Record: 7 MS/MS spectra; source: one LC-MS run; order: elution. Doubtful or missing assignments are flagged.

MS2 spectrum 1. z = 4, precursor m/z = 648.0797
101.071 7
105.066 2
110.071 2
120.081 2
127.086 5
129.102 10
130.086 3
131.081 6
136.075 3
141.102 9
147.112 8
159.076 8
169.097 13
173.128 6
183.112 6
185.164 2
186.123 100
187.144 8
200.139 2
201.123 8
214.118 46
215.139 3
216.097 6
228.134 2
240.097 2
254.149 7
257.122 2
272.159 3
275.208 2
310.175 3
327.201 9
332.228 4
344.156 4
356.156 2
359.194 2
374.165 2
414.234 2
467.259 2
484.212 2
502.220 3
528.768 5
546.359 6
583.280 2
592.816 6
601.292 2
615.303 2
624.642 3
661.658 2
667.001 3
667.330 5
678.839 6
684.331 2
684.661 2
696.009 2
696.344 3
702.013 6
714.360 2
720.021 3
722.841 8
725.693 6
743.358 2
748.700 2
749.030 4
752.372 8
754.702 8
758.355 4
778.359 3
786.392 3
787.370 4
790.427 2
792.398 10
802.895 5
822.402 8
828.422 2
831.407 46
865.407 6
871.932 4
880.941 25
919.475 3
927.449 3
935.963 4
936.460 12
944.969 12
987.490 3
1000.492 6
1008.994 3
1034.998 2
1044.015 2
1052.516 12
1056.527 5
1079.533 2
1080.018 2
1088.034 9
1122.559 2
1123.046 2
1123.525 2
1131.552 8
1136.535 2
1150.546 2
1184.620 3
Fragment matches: {"y1+": 147.112, "y2+": 275.208, "y3+": 332.228, "y5+": 546.359, "y7+": 790.427, "y8+": 919.475, "y9+": 1056.527, "y9++": 528.768, "y10+": 1184.620, "y10++": 592.816, "y12++": 678.839, "y13++": 752.372, "y14++": 802.895, "y15++": 831.407, "y16++": 880.941, "y17++": 944.969, "y18++": 1008.994, "y19++": 1052.516, "y19+++": 702.013, "y20++": 1088.034, "y20+++": 725.693, "y21++": 1131.552, "y21+++": 754.702, "y22+++": 792.398, "b2+": 214.118, "b3+": 327.201, "b4+": 414.234, "b8+": 828.422, "y1-H2O+": 129.102, "y1-NH3+": 130.086, "y15-H2O++": 822.402, "y16-H2O++": 871.932, "y17-H2O++": 935.963, "y17-NH3++": 936.460, "y18-NH3++": 1000.492, "y21-NH3++": 1123.046, "b3-NH3+": 310.175, "b5-H2O+": 467.259, "a2+": 186.123, "internal-SA-CO": 131.081, "internal-SA": 159.076, "internal-IS-CO": 173.128, "internal-IS-H2O": 183.112, "internal-TL-CO": 187.144, "internal-QV-CO": 200.139, "internal-IS": 201.123, "internal-TL": 215.139, "internal-SQ": 216.097, "internal-QV": 228.134, "internal-ISA-H2O": 254.149, "internal-QQ": 257.122, "internal-ISA": 272.159, "internal-SQQ": 344.156, "internal-ISAS": 359.194, "internal-SASQ": 374.165, "immonium Q": 101.071, "immonium H": 110.071, "immonium F": 120.081}
Interpretation: NVISASQQVGTFGDKHEEDTLGKK selected as M+1
Conf.: 99%

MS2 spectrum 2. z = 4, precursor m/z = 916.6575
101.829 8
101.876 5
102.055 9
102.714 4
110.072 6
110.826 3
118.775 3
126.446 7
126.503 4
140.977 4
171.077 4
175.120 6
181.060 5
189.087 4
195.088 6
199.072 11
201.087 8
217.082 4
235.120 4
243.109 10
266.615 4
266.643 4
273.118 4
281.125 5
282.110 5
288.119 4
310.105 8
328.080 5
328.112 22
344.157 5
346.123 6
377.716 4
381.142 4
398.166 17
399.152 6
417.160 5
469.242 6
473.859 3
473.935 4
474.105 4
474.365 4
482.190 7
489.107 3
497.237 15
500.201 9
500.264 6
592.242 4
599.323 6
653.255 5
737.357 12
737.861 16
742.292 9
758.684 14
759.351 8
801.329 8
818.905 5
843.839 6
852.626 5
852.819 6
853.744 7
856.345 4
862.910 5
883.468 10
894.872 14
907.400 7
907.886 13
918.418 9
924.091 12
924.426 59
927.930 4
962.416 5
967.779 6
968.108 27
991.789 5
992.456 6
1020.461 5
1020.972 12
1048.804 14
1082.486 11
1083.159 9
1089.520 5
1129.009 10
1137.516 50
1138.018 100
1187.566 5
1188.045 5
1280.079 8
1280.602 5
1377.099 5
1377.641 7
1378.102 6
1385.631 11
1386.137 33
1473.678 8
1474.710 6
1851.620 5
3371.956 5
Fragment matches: {"y1+": 175.120, "y4+": 500.264, "y5+": 599.323, "y8+": 883.468, "y14++": 737.357, "y16++": 862.910, "y19++": 1020.461, "y21++": 1137.516, "y21+++": 758.684, "y26++": 1385.631, "y26+++": 924.091, "y27+++": 967.779, "b2+": 217.082, "b3+": 346.123, "b4+": 417.160, "y17-H2O++": 918.418, "y21-NH3++": 1129.009, "y26-NH3++": 1377.099, "b2-H2O+": 199.072, "b3-H2O+": 328.112, "b4-H2O+": 399.152, "b5-H2O+": 500.201, "b8-H2O+": 742.292, "a1+": 102.055, "a2+": 189.087, "internal-GNA": 243.109, "internal-TGN": 273.118, "internal-SEA": 288.119, "internal-ATGN": 344.157, "internal-PDNA": 398.166, "internal-PDNAV": 497.237, "immonium H": 110.072, "y14++ M+1": 737.861, "y26+++ M+1": 924.426, "y27+++ M+1": 968.108, "y21++ M+1": 1138.018, "y26++ M+1": 1386.137}
Interpretation: ESEATGNAMPDNAVPHGEENHPSSGFDGQVVSHTR selected as M+3
Conf.: 70%
Could also be: ESEATGNAMPDN[+0.9840]AVPHGEENHPSSGFDGQVVSHTR selected as M+2 - 15%
The extra dalton could be deamidation or an isotope peak.

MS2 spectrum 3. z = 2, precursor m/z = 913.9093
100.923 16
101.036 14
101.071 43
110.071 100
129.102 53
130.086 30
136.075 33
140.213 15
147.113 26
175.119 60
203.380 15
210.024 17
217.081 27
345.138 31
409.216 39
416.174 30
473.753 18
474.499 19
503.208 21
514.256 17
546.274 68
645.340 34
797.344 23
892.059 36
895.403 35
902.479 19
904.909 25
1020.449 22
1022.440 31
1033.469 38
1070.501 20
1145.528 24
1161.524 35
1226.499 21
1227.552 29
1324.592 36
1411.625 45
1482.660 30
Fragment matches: {"y1+": 175.119, "y3+": 409.216, "y4+": 546.274, "y5+": 645.340, "y8+": 1033.469, "y9+": 1161.524, "y10+": 1324.592, "y11+": 1411.625, "y12+": 1482.660, "b2+": 217.081, "b3+": 345.138, "b4+": 416.174, "b5+": 503.208, "y13-NH3++": 797.344, "parent-H2O++": 904.909, "immonium Q": 101.071, "immonium H": 110.071, "immonium Y": 136.075}
Interpretation: SEQASYQDW[+15.9949]AVHSFR
Conf.: 70%

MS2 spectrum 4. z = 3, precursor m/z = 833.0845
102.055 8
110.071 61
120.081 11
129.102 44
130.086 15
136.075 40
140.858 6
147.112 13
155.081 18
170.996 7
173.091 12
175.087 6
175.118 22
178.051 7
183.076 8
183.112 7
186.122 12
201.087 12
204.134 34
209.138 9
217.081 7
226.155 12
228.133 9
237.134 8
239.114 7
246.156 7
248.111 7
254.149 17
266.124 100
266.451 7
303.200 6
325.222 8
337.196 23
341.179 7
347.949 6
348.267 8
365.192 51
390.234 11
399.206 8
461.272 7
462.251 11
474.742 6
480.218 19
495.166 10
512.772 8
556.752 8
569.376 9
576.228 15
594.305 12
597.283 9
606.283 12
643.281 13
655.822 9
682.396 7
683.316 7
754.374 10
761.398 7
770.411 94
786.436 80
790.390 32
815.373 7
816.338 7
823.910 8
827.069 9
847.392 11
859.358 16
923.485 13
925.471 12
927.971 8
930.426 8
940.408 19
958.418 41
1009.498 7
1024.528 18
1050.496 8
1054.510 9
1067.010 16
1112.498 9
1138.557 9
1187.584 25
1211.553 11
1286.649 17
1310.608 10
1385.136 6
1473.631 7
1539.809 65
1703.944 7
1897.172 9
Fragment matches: {"y1+": 147.112, "y2+": 204.134, "y3+": 303.200, "y4+": 390.234, "y5+": 461.272, "y8+": 786.436, "y9+": 923.485, "y9++": 462.251, "y10+": 1024.528, "y10++": 512.772, "y11+": 1187.584, "y11++": 594.305, "y12+": 1286.649, "y15+": 1539.809, "y15++": 770.411, "y18++": 927.971, "y19++": 1009.498, "y20++": 1067.010, "y22+++": 790.390, "b3+": 266.124, "b4+": 365.192, "b5+": 480.218, "b6+": 643.281, "b8+": 859.358, "b9+": 958.418, "b11+": 1112.498, "b11++": 556.752, "b12+": 1211.553, "b12++": 606.283, "b13++": 655.822, "b20++": 1054.510, "y1-H2O+": 129.102, "y1-NH3+": 130.086, "y2-H2O+": 186.122, "y15-H2O++": 761.398, "b3-H2O+": 248.111, "b9-H2O+": 940.408, "b12-H2O++": 597.283, "b16-H2O++": 847.392, "b22-H2O++": 1138.557, "a4+": 337.196, "a9+": 930.426, "parent-H2O+++": 827.069, "internal-PG": 155.081, "internal-HV-CO": 209.138, "internal-DT": 217.081, "internal-HV": 237.134, "internal-TH": 239.114, "internal-VPG": 254.149, "immonium E": 102.055, "immonium H": 110.071, "immonium Y": 136.075}
Interpretation: AGHVN[+0.9840]YDTVPGVVYTHPEVASVGK
Conf.: 99%

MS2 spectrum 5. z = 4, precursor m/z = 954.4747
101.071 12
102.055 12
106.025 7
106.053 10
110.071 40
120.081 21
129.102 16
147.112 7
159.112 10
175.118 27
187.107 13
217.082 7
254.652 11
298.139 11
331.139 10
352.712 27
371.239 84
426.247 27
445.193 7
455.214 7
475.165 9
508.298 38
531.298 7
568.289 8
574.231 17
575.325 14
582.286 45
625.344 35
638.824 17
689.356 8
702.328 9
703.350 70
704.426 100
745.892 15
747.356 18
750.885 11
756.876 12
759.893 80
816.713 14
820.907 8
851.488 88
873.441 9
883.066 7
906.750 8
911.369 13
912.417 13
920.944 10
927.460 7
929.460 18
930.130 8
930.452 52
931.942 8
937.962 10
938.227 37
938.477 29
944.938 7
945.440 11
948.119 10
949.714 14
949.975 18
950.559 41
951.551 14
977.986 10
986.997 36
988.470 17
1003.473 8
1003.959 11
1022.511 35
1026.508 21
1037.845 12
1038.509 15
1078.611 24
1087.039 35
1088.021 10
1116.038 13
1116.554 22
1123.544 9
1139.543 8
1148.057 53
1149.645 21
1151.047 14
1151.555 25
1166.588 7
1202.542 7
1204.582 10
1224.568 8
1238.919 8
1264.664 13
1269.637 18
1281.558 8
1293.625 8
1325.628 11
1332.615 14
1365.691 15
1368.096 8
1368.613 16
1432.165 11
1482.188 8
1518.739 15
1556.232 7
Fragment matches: {"y1+": 175.118, "y3+": 371.239, "y4+": 508.298, "y4++": 254.652, "y6+": 704.426, "y6++": 352.712, "y7+": 851.488, "y7++": 426.247, "y8+": 950.559, "y9+": 1078.611, "y10+": 1149.645, "y10++": 575.325, "y11+": 1264.664, "y13++": 756.876, "y14++": 820.907, "y16++": 920.944, "y20++": 1148.057, "y21++": 1204.582, "y28+++": 1037.845, "y31+++": 1166.588, "b2+": 187.107, "b4+": 445.193, "b5+": 574.231, "b6+": 702.328, "b10+": 1026.508, "b11++": 582.286, "b12++": 638.824, "b13++": 703.350, "b14++": 759.893, "b17++": 930.452, "b18++": 986.997, "b19++": 1022.511, "b20++": 1087.039, "b21++": 1151.047, "b22++": 1224.568, "b22+++": 816.713, "b24++": 1332.615, "b25+++": 912.417, "b26++": 1432.165, "y9-NH3++": 531.298, "y20-NH3++": 1139.543, "b3-H2O+": 298.139, "b9-H2O++": 455.214, "b14-H2O++": 750.885, "b18-H2O++": 977.986, "a2+": 159.112, "parent-NH3++++": 949.714, "internal-SE": 217.082, "internal-SEEE": 475.165, "immonium Q": 101.071, "immonium E": 102.055, "immonium H": 110.071, "immonium F": 120.081, "b21++ M+1": 1151.555}
Interpretation: VSEEEKPGAVHLELPEDIAEQM[+15.9949]TDAQVFPVHPVR selected as M+2
Conf.: 99%

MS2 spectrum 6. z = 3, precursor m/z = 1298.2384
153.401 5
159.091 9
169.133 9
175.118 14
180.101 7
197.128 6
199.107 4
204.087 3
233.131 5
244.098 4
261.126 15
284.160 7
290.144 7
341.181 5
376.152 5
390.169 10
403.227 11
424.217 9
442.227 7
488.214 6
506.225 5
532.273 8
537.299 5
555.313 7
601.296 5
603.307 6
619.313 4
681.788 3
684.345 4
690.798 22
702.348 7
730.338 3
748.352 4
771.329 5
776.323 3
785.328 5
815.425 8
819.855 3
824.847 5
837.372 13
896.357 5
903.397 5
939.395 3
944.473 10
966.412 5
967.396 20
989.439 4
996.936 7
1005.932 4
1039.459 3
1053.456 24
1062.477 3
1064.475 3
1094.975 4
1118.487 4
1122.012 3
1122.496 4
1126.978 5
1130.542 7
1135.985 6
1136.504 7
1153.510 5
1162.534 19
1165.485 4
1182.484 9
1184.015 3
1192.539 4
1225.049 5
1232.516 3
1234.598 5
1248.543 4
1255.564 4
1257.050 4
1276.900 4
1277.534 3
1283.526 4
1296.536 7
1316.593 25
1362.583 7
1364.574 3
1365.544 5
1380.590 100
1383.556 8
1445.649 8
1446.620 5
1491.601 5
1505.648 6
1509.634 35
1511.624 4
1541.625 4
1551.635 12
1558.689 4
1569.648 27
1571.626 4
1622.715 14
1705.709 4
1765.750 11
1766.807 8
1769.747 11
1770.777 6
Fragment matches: {"y1+": 175.118, "y2+": 290.144, "y3+": 403.227, "y4+": 532.273, "y5+": 603.307, "y14++": 819.855, "y15+": 1769.747, "y19++": 1064.475, "y21++": 1162.534, "y22++": 1255.564, "b2+": 261.126, "b3+": 376.152, "b7+": 896.357, "b8+": 967.396, "b10+": 1165.485, "b11+": 1296.536, "b12+": 1383.556, "b13+": 1569.648, "b13++": 785.328, "b15+": 1765.750, "b18++": 1005.932, "b19++": 1062.477, "y21-H2O++": 1153.510, "y28-H2O++": 1558.689, "b2-CH4SO+": 197.128, "b8-CH4SO+": 903.397, "b12-H2O+": 1365.544, "b13-CH4SO+": 1505.648, "b13-H2O+": 1551.635, "b13-H2O++": 776.323, "b14-H2O++": 824.847, "b18-H2O++": 996.936, "b19-H2O++": 1053.456, "a2+": 233.131, "a8+": 939.395, "parent-CH4SO+++": 1276.900, "internal-PVS": 284.160, "internal-PVSG": 341.181, "internal-PVSGT": 442.227, "internal-PVSGTL": 555.313, "immonium W": 159.091}
Interpretation: LM[+15.9949]DYGYHAPTMSWPVSGTLMIEPTESESM[+31.9898]AELDR
Conf.: 45%
Could also be: LM[+15.9949]DYGYHAPTMSWPVSGTLM[+31.9898]IEPTESESMAELDR - 40%
The fragments leave the site open.

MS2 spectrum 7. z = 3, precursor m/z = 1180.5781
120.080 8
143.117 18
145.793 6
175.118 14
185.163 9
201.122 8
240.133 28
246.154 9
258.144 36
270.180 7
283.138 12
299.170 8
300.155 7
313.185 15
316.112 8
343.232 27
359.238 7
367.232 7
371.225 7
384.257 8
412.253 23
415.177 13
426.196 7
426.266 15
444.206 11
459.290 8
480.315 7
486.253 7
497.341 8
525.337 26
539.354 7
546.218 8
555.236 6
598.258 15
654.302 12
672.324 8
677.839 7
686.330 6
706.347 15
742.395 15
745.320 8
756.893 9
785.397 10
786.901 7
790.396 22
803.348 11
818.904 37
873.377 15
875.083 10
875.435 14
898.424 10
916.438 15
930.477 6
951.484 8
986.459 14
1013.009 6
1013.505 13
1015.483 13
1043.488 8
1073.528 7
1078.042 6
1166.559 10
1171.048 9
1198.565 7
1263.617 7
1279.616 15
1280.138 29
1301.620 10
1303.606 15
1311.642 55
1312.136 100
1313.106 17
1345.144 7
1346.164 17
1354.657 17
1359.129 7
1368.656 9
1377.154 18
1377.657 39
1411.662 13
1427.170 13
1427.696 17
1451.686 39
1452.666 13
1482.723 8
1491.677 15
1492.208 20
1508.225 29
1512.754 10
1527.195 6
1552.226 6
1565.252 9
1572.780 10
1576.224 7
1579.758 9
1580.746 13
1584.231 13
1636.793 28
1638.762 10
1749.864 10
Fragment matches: {"y1+": 175.118, "y2+": 246.154, "y3+": 359.238, "y6+": 742.395, "y9+": 1015.483, "y12+": 1354.657, "y12++": 677.839, "y13++": 706.347, "y14+": 1482.723, "y15+": 1579.758, "y15++": 790.396, "y16+": 1636.793, "y16++": 818.904, "y17+": 1749.864, "y17++": 875.435, "y19++": 1013.009, "y24++": 1311.642, "y25++": 1377.154, "y29++": 1584.231, "b2+": 201.122, "b3+": 258.144, "b4+": 371.225, "b5+": 486.253, "b7+": 686.330, "b8+": 785.397, "b9+": 916.438, "b10+": 1013.505, "b12+": 1198.565, "y16-CH4SO++": 786.901, "y18-H2O++": 930.477, "y25-CH4SO++": 1345.144, "y25-NH3++": 1368.656, "b3-H2O+": 240.133, "b9-H2O+": 898.424, "b29-NH3++": 1508.225, "a4+": 343.232, "internal-PGQ": 283.138, "internal-QIG": 299.170, "internal-IN[+0.9840]A": 300.155, "internal-N[+0.9840]AE": 316.112, "internal-N[+0.9840]AEV": 415.177, "internal-PGQWE": 598.258, "internal-PGQWEF": 745.320, "immonium F": 120.080, "y24++ M+1": 1312.136, "y25++ M+1": 1377.657}
Interpretation: ISGIN[+0.9840]AEVMPGQWEFQIGPAGPLETGDHVM[+15.9949]IAR selected as M+2
Conf.: 90%

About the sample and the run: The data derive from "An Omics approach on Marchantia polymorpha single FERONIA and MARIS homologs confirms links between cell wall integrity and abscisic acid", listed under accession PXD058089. The sample was sourced from Marchantia polymorpha. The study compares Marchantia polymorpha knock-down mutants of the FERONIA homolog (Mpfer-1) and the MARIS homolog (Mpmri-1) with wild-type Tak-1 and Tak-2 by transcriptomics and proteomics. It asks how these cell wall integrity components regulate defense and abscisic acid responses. The digestion used trypsin. Instrument = Q Exactive Plus; fragmentation = HCD.